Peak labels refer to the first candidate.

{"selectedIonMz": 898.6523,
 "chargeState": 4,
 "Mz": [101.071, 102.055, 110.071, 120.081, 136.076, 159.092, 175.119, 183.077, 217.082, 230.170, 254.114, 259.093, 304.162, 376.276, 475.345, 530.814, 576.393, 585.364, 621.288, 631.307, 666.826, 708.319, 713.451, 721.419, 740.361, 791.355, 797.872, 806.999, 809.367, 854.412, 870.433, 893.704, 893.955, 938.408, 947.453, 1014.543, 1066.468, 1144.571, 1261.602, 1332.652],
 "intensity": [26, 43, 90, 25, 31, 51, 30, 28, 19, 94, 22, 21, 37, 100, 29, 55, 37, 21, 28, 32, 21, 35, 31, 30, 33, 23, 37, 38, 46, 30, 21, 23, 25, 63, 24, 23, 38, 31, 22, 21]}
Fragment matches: y1 376.276, y2 475.345, y3 576.393, y4 713.451, y7 1014.543, y9 1261.602, y9++ 631.307, y10 1332.652, y10++ 666.826, y11++ 740.361, y12++ 797.872, y13++ 854.412, y14++ 947.453, b4 621.288, b5 708.319, b6 809.367, b7 938.408, b8 1066.468, b6-H2O 791.355, internal SE 217.082, internal EE 259.093, imm(Q) 101.071, imm(E) 102.055, imm(H) 110.071, imm(F) 120.081, imm(W) 159.092, cleaved tag 230.170
Peptide candidates: {"(tmt)-SC(cam)SGSTEQSEEGTEWLDFASC(cam)GEDHTVK(tmt)": "99%"}
Bonds covered: 16 of 27 | Source protein: Elongator complex protein 2 (Elp2, Q496Z0) | Position in protein: 785-812 | Organism: Rattus norvegicus

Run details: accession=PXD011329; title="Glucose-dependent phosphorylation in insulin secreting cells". Sample origin: Rattus norvegicus. The proteins had been digested by trypsin. The measurements were made on LTQ Orbitrap Elite.